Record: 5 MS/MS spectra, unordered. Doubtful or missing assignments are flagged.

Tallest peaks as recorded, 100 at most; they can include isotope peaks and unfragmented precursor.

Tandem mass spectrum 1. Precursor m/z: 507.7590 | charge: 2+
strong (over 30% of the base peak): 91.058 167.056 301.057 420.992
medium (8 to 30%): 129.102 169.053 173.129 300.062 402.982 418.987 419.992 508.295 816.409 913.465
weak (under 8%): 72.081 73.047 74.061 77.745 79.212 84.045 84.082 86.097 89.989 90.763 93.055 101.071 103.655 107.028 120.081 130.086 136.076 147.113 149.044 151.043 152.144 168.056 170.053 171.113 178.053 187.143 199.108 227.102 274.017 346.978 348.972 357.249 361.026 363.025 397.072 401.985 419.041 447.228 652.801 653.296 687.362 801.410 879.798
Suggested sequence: TPEGD(cam)TPIK
Confidence: very low, 35%
Fragment matches: 913.47 y8, 816.41 y7, 129.10 y1-H2O, 687.36 y6, 199.11 b2, 84.08 immonium K-NH3, 74.06 a1, 84.05 immonium E-H2O, 147.11 y1, 171.11 a2, 357.25 y3, 86.10 immonium L/I, 130.09 y1-NH3

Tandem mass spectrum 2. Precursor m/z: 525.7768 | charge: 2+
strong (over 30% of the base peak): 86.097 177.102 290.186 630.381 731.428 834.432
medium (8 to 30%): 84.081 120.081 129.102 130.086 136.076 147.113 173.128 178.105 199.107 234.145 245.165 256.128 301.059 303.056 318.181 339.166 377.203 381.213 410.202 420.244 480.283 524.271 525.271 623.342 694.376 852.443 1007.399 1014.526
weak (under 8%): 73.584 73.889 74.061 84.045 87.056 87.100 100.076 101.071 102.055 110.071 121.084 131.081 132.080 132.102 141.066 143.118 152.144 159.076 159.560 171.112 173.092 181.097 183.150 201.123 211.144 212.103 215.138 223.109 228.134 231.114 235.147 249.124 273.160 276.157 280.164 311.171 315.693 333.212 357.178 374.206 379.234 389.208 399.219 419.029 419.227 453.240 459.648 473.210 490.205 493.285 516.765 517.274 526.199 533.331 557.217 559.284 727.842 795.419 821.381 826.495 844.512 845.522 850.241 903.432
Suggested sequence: (fo)-VAGTAVFTEK
Confidence: high, 85%
Elemental formula: C47H75N11O16 | From protein: Superoxide dismutase [Cu-Zn] (SAMN05444388_102317, A0A1M6XA51)
Fragment matches: 834.43 y8-H2O, 199.11 b2, 694.38 y6, 120.08 immonium F, 147.11 y1, 129.10 y1-H2O, 623.34 y5, 256.13 b3, 84.08 immonium K-NH3, 852.44 y8, 130.09 y1-NH3, 318.18 int. AVF, 339.17 b4-H2O, 377.20 y3, 410.20 b5-H2O, 795.42 y7, 74.06 immonium T, 102.06 immonium E, 516.77 prec-H2O++, 276.16 y2, 419.23 int. TAVF, 453.24 y9-H2O++, 84.05 immonium E-H2O, 100.08 a1, 357.18 b4, 389.21 y7-H2O++, 171.11 a2, 181.10 b2-H2O, 228.13 a3, 121.08 immonium F 13C

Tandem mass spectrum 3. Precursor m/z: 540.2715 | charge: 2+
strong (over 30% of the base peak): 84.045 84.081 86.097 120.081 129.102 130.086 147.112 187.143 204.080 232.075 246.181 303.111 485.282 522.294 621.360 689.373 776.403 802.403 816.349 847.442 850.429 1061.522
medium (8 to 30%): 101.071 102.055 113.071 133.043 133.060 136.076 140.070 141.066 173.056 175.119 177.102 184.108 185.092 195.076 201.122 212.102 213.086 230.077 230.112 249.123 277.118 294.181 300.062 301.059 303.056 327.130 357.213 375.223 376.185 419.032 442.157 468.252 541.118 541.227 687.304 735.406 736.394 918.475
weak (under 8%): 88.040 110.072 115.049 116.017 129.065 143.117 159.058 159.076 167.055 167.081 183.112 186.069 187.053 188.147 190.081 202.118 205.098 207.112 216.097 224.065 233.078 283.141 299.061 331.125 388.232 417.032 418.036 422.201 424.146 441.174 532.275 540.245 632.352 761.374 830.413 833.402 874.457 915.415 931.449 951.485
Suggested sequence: QTN(deam)NVFEVK
Confidence: low, 55%
Lower-ranked matches: QTNN(deam)VFEVK (low, 45%)
From protein: Peptidase family M1 (SAMN05444388_101750, A0A1M5H924)
Fragment matches for the leading candidate: 120.08 immonium F, 129.10 y1-H2O, 147.11 y1, 246.18 y2, 522.29 y4, 816.35 b7-H2O, 84.08 immonium K-NH3, 621.36 y5, 130.09 y1-NH3, 84.05 immonium E-H2O, 850.43 y7, 101.07 a1, 375.22 y3, 442.16 b4-NH3, 735.41 y6, 687.30 b6-H2O, 376.19 int. VFE, 357.21 y3-H2O, 102.06 immonium E, 212.10 b2-H2O, 327.13 b3-H2O, 213.09 b2-NH3, 230.11 b2, 202.12 a2, 833.40 y7-NH3, 441.17 b4-H2O, 331.13 int. TN(deam)N, 915.42 b8-H2O, 951.49 y8

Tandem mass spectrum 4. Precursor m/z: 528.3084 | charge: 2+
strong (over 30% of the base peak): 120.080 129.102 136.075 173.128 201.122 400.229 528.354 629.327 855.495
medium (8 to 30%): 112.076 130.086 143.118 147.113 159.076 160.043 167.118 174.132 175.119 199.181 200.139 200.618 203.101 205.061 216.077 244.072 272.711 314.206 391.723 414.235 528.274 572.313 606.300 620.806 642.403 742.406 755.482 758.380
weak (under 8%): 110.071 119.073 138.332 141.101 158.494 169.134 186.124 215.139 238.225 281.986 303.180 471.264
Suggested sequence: TVLINTID(-h2o)GK
Confidence: low, 40%
Lower-ranked matches: TVLINTLD(-h2o)GK (low, 40%)
Fragment matches for the leading candidate: 173.13 a2, 855.50 y8, 129.10 y1-H2O, 201.12 b2, 629.33 y6, 742.41 y7, 147.11 y1, 314.21 b3, 130.09 y1-NH3, 174.13 a2 13C, 414.24 y4, 186.12 y2-H2O

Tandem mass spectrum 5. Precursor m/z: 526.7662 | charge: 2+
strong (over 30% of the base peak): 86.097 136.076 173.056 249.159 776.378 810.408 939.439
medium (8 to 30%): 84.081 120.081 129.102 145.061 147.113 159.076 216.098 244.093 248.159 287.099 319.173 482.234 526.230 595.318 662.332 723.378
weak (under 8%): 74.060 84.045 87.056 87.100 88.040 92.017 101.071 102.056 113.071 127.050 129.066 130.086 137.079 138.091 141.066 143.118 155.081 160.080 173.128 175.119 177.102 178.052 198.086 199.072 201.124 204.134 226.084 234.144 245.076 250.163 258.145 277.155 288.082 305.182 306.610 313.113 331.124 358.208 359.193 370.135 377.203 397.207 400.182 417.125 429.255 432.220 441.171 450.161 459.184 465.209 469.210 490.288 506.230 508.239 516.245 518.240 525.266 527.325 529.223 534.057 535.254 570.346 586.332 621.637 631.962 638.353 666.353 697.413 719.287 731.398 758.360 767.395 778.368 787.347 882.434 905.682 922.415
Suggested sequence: IYND(cam)LETK
Confidence: moderate, 75%
Fragment matches: 86.10 immonium L/I, 136.08 immonium Y, 776.38 y6, 249.16 a2, 939.44 y7, 129.10 y1-H2O, 84.08 immonium K-NH3, 147.11 y1, 287.10 int. ND(cam), 662.33 y5, 248.16 y2, 400.18 int. ND(cam)L, 277.16 b2, 377.20 y3, 84.05 immonium E-H2O, 130.09 y1-NH3, 137.08 immonium Y 13C, 490.29 y4, 250.16 a2 13C, 87.10 immonium L/I 13C, 529.22 int. ND(cam)LE, 359.19 y3-H2O, 102.06 immonium E, 87.06 immonium N, 450.16 int. YND(cam), 74.06 immonium T, 758.36 y6-H2O, 922.42 y7-NH3

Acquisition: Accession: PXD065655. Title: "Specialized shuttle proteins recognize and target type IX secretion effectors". Sample: Flavobacterium johnsoniae. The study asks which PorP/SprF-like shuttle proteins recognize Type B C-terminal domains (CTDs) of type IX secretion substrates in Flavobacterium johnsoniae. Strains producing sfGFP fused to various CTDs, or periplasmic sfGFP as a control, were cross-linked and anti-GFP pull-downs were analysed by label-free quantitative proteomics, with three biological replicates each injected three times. Enzymatic digestion was performed using trypsin. Mass spectrometer: Q Exactive Plus. Multiply charged fragments may be listed at their singly charged m/z, since the data were charge-deconvoluted.